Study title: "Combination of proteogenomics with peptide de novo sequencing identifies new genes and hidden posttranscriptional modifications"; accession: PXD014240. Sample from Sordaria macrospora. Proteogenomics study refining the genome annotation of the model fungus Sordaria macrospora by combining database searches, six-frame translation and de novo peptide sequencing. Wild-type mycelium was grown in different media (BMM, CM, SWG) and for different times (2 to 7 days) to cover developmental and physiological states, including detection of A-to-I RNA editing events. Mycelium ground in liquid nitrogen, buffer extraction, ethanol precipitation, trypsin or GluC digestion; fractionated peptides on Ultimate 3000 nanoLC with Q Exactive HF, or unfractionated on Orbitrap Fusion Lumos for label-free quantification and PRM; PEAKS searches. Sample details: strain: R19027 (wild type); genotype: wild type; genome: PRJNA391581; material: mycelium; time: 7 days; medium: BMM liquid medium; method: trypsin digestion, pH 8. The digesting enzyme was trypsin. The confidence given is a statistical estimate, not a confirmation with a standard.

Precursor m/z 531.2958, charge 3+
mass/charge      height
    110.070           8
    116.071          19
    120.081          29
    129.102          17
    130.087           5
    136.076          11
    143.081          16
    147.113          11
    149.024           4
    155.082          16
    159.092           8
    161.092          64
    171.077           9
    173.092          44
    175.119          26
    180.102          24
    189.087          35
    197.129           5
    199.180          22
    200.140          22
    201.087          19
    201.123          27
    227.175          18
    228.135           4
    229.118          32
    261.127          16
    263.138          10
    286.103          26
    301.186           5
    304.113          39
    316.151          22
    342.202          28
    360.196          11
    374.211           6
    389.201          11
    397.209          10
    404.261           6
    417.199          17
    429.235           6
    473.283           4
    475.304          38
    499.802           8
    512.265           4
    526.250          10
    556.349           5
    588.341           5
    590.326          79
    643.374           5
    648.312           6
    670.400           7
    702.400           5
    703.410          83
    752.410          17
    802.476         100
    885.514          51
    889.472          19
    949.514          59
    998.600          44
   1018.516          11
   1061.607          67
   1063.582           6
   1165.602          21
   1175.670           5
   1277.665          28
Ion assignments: 175.119 (y1 +R); 404.261 (y3 +TK); 475.304 (y4 +A); 590.326 (y5 +D); 703.410 (y6 +L); 802.476 (y7 +V); 949.514 (y8 +M(ox)); 1175.670 (y10 +IL); 588.341 (y10(2+)); 702.400 (y12(2+) +DL); 189.087 (b2 +TS); 304.113 (b3 +D); 417.199 (b4 +L); 643.374 (b6 +IL); 889.472 (b8 +M(ox)V); 885.514 (y8-CH4SO); 998.600 (y9-CH4SO); 556.349 (y10-CH4SO(2+)); 670.400 (y12-CH4SO(2+)); 171.077 (b2-H2O); 286.103 (b3-H2O); 512.265 (b5-H2O); 161.092 (a2); 389.201 (a4); 155.082 (internal AT-H2O); 173.092 (internal AT); 199.180 (internal LI-CO); 201.123 (internal DL-CO); 227.175 (internal LI); 229.118 (internal DL); 261.127 (internal LM(ox)); 301.186 (internal ATK); 316.151 (internal SDL); 342.202 (internal DLI); 360.196 (internal LM(ox)V); 374.211 (internal ILM(ox)); 429.235 (internal SDLI); 473.283 (internal ILM(ox)V)
Plausible peptides:
1. TSDLILM(ox)VLDATKR [firm, 99%]
Modified residues: oxidation on M7
Elemental formula: C68H122N18O23S
Theoretical neutral mass: 1590.8651 Da
Protein: GTP-binding protein 1 (SMACR_07557, A0A8S8ZZU3)
Residues: 136-149
Precursor neutral mass: 1590.866 Da